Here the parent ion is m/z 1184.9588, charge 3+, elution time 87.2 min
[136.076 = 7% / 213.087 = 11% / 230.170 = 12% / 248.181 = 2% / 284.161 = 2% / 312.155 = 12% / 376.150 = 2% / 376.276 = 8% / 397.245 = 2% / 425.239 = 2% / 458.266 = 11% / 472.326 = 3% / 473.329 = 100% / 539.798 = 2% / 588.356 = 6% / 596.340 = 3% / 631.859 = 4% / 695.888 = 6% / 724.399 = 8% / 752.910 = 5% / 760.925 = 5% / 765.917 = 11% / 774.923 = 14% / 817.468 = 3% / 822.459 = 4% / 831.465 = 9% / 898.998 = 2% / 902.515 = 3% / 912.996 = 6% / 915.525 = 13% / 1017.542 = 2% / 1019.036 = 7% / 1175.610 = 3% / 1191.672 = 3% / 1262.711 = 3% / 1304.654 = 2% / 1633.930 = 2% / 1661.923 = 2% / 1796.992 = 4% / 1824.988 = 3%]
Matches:
#1 [TMT6plex]-RLGPFDYLAQGTLYPDVIESADTNVDPK[TMT6plex] (99%)
Explained intensity: 92%
Bond coverage: 17 of 27
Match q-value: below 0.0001
Measured neutral mass: 3551.855 Da
Assigned peaks: 136.076 [immonium Y], 213.087 [internal PD], 230.170 [tag ion], 312.155 [internal PDV], 376.150 [internal YPD], 376.276 [y1+], 425.239 [internal PDVI], 458.266 [b6++], 473.329 [y2+], 539.798 [b7++], 588.356 [y3+], 596.340 [b8++], 631.859 [b9++], 695.888 [b10++], 724.399 [b11++], 765.917 [b12-H2O++], 774.923 [b12++], 822.459 [b13-H2O++], 831.465 [b13++], 902.515 [y6+], 912.996 [b14++], 915.525 [b6+], 1017.542 [y7+], 1019.036 [b16++], 1175.610 [y9+], 1191.672 [b8+], 1262.711 [b9+], 1304.654 [y10+], 1633.930 [a13+], 1661.923 [b13+], 1796.992 [a14+], 1824.988 [b14+]

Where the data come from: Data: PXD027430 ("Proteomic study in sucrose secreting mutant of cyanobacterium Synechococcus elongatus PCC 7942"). The sample material stems from Synechococcus elongatus PCC 7942 = FACHB-805. Proteomic analysis of a Synechococcus elongatus PCC 7942 strain engineered for inducible sucrose secretion, to see how sucrose export changes the proteome. Samples were TMT-labelled and pooled, so the single run holds several conditions mixed together. Conditions of this sample: strain: PCC 7942. Digestion enzyme: trypsin. The instrument was Q Exactive HF.